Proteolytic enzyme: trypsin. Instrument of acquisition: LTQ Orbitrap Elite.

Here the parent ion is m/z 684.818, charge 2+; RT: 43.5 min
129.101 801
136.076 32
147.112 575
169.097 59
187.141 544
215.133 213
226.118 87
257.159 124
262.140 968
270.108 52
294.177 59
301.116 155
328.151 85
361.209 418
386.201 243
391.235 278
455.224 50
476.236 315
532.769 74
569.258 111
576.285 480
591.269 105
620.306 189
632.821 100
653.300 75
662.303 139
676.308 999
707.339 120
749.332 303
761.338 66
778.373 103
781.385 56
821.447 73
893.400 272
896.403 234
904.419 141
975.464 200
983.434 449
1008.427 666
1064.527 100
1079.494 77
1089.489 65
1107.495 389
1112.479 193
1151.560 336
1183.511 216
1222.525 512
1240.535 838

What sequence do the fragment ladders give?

The neutral mass calculated from the precursor m/z 684.818 and charge 2+ is 1367.621 Da.

y fragments, read from the C-terminus, starting with one water and one proton (19.018):
y1 147.112: +128.094 = K
y2 262.140: +115.028 = D
y3 361.209: +99.069 = V
y4 476.236: +115.027 = D
y5 591.269: +115.033 = D
y6 662.303: +71.034 = A
y7 749.332: +87.029 = S
y8 896.403: +147.071 = F
y9 983.434: +87.031 = S
y10 1112.479: +129.045 = E
y11 1183.511: +71.032 = A
y12 1240.535: +57.024 = G
Delta (MH+ - last y): 128.09 = K

With a proton (1.007) as the starting point, the b ladder from the N-terminus reads:
b ion 257.159: +256.152 = a gap (could be K + Q, in either order)
b ion 386.201: +129.042 = E
b ion 620.306: +234.105 = a gap (could be A + Y, or F + S, or H + P, in either order)
b ion 707.339: +87.033 = S
b ion 778.373: +71.034 = A
b ion 893.400: +115.027 = D
b ion 1008.427: +115.027 = D
b ion 1107.495: +99.068 = V
b ion 1222.525: +115.030 = D
Difference between MH+ less water and the last b ion: 128.09 = K

Sequence matched: KGAESFSADDVDK (theoretical mass 1367.620 Da).

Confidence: high
Fragment annotation:
147.112	y1 +K
262.140	y2 +D
361.209	y3 +V
476.236	y4 +D
591.269	y5 +D
662.303	y6 +A
749.332	y7 +S
896.403	y8 +F
983.434	y9 +S
1112.479	y10 +E
1183.511	y11 +A
1240.535	y12 +G
257.159	b3 +KGA
386.201	b4 +E
620.306	b6 +SF
707.339	b7 +S
778.373	b8 +A
893.400	b9 +D
1008.427	b10 +D
1107.495	b11 +V
1222.525	b12 +D
129.101	y1-H2O
169.097	b2-NH3
455.224	b5-H2O
761.338	b8-NH3
1089.489	b11-H2O
676.308	parent-NH3 2+